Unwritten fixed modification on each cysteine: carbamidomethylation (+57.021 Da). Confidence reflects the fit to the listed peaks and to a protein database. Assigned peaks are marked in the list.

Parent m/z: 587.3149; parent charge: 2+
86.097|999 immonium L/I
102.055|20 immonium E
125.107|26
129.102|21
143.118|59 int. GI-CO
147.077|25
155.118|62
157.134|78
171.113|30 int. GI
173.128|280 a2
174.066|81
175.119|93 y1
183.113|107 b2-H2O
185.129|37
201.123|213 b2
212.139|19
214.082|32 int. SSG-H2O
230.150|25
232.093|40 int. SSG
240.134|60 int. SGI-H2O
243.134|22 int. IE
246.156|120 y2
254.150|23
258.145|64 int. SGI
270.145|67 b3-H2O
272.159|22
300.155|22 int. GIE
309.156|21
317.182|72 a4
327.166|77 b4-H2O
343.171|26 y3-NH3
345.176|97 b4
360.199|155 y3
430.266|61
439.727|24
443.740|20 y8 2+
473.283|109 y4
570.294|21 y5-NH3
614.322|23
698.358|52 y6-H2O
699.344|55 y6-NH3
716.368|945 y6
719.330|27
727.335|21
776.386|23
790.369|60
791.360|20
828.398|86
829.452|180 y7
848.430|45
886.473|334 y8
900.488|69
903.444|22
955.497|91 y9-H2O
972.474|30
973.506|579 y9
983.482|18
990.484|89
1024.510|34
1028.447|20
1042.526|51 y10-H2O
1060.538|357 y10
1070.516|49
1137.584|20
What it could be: {"LSSGIENLNAR": "very strong, 99%"}
PTMs: none; Molecular formula: C48H84N16O18; Precursor mass error: +0.3 ppm; Matched intensity: 82%; Bond coverage: 9 of 10; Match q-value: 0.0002; Source protein: Putative Surface associated S-layer protein (NCAV_0188, A0A2K5AP17); Protein positions: 261-271; Precursor neutral mass: 1172.615 Da

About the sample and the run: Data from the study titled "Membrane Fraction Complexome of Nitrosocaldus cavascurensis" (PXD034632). The sample was taken from Candidatus Nitrosocaldus cavascurensis. Experimental condition: material: cell membrane fraction; medium: freshwater medium with 1 mM ammonium chloride and 1 mM pyruvate; setting: bioreactor batch culture at 68 °C, pH 7.0; extract: n-dodecyl-beta-D-maltoside solubilized membrane proteins, blue-native PAGE gel bands. Protease: trypsin. These spectra were measured on Q Exactive HF. These are deconvoluted peaks, so an ion of higher charge, the precursor included, can appear at its 1+ m/z.